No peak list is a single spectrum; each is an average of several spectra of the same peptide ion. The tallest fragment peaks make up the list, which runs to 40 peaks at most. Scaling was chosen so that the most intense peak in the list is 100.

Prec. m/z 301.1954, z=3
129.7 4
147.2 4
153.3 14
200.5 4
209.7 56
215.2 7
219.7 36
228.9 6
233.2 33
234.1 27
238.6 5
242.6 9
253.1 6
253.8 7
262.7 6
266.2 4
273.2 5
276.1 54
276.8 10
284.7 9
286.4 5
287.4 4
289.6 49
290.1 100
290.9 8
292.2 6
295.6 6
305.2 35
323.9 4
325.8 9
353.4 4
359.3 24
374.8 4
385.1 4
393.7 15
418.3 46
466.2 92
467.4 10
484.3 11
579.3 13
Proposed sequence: EKLIIASK
Confidence in the match: very strong
Modifications: none
Elemental formula: C41H76N10O12
Source protein: Protein tas (tas, P0A9T4)
Species: Escherichia coli
Labelled peaks:
129.7 b2 2+
147.2 y1
153.3 y3 2+
209.7 y4 2+
242.6 b4 2+
266.2 y5 2+
305.2 y3
325.8 b6-H2O 2+
418.3 y4
484.3 b4
579.3 b5-H2O

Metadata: Organism of origin: Escherichia coli. Fragmentation used: CID. Fragment m/z values are accurate only to about 0.5.